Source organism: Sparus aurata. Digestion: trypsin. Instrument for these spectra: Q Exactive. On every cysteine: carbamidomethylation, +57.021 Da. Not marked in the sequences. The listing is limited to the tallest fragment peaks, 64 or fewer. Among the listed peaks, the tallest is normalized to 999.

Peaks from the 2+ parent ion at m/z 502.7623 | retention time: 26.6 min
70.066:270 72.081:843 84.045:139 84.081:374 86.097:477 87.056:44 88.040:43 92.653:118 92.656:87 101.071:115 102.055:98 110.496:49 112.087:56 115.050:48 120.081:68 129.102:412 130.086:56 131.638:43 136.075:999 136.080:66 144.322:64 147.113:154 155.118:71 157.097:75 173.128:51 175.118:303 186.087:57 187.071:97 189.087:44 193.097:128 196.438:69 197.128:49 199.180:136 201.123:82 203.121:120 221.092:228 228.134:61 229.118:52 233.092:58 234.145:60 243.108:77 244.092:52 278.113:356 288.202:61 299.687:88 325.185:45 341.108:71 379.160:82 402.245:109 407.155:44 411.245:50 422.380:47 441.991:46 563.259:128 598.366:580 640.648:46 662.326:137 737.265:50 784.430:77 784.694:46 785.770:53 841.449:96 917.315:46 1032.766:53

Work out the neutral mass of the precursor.
Take the m/z, subtract 1.00728, multiply what remains by 2, and you get 1003.510 Da.

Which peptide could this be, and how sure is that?
YGGEPVQVR, 0.99

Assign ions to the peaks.
175.118 = y1+ | 402.245 = y3+ | 598.366 = y5+ | 299.687 = y5++ | 784.430 = y7+ | 841.449 = y8+ | 221.092 = b2+ | 278.113 = b3+ | 407.155 = b4+ | 193.097 = a2+ | 379.160 = a4+ | 87.056 = internal GG-CO | 115.050 = internal GG | 187.071 = internal GE | 197.128 = internal PV | 228.134 = internal VQ | 244.092 = internal GGE | 325.185 = internal PVQ | 70.066 = Imm-P | 72.081 = Imm-V | 84.045 = Imm-E-H2O | 101.071 = Imm-Q | 102.055 = Imm-E | 112.087 = Imm-R-NH3 | 136.075 = Imm-Y